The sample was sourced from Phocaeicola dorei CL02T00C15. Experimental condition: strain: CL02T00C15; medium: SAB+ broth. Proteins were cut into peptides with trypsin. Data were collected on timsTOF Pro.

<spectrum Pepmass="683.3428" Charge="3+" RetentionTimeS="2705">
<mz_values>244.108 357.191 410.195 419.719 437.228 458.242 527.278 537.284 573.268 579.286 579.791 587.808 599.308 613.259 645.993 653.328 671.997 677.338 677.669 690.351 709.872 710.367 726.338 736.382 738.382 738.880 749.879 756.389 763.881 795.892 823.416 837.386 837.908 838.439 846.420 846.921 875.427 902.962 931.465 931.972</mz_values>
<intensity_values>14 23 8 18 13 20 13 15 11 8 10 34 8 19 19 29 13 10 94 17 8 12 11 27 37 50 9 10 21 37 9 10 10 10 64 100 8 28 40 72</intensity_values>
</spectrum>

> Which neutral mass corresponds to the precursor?
Multiplying (m/z − 1.00728) by 3 gives a neutral mass of 2047.007 Da.

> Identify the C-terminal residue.
That is lysine (K).

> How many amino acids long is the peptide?
Its length is 19 residues.

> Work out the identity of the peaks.
244.108 b2, 357.191 b3, 437.228 y8²⁺, 458.242 b4, 537.284 y10²⁺, 573.268 b5, 587.808 y11²⁺, 653.328 y12²⁺, 677.338 parent-H2O³⁺, 677.669 parent-NH3³⁺, 709.872 y13²⁺, 710.367 y13²⁺+i, 736.382 y7, 738.382 y14²⁺, 738.880 y14²⁺+i, 795.892 y15²⁺, 837.908 y16-NH3²⁺, 846.420 y16²⁺, 846.921 y16²⁺+i, 902.962 y17²⁺, 931.465 y18²⁺, 931.972 y18²⁺+i

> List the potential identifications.
WGITDGLMTTVHSTTATQK
Probability correct: 99%